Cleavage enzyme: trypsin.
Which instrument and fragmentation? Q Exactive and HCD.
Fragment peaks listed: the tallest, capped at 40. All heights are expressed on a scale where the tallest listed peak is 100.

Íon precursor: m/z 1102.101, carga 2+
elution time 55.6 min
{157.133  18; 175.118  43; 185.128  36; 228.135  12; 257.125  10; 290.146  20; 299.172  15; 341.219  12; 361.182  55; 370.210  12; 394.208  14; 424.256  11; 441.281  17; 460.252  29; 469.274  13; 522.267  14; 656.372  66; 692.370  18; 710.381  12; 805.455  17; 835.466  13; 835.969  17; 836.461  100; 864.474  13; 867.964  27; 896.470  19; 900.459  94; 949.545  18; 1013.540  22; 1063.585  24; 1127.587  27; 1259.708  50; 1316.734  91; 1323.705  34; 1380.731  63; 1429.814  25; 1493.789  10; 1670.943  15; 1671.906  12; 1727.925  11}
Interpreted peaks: 175.118 (y1 +R), 290.146 (y2 +D), 361.182 (y3 +A), 460.252 (y4 +V), 656.372 (y6 +PV), 900.459 (y8 +PM(ox)), 1013.540 (y9 +L), 1127.587 (y10 +N), 1323.705 (y12 +PV), 1380.731 (y13 +G), 867.964 (y17^2), 896.470 (y18^2 +G), 185.128 (b2 +AI), 341.219 (b4 +VG), 469.274 (b6 +AG), 710.381 (b9 +PGS), 836.461 (y8-CH4SO), 949.545 (y9-CH4SO), 1063.585 (y10-CH4SO), 1259.708 (y12-CH4SO), 1316.734 (y13-CH4SO), 1429.814 (y14-CH4SO), 835.969 (y17-CH4SO^2), 864.474 (y18-CH4SO^2), 692.370 (b9-H2O), 805.455 (b10-H2O), 157.133 (a2), 441.281 (a6), 228.135 (int(NL)), 424.256 (int(PVNL))
Candidate sequences:
  AIVGAGPGSLGPVNLPM(ox)PVVADR 99%
Modified residues: oxidation on M17; Elemental formula: C97H163N27O29S; Monoisotopic mass: 2202.1831 Da; Matched intensity: 89%; Bond coverage: 15 of 22; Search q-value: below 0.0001; Measured neutral mass: 2202.187 Da